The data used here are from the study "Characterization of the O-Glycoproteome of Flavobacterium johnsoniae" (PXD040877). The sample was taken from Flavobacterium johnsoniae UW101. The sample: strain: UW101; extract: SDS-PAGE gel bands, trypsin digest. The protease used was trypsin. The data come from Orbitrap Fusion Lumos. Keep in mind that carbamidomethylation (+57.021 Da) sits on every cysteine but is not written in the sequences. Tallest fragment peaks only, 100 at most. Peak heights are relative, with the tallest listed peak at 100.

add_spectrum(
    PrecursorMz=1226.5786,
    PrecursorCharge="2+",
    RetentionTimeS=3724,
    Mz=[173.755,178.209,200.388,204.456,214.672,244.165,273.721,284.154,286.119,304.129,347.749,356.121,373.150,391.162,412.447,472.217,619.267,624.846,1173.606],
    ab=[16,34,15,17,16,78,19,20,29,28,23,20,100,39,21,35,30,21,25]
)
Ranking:
1. (+42.01)-NFSVEFSYDLANFTSTTLEPK [uncertain, 40%]
Neutral mass: 2451.143 Da
Peak annotations:
| m/z | ion |
|---|---|
| 244.165 | y2 |
| 286.119 | b2-H2O |
| 304.129 | b2 |
| 373.150 | b3-H2O |
| 391.162 | b3 |
| 472.217 | b4-H2O |
| 619.267 | b5 |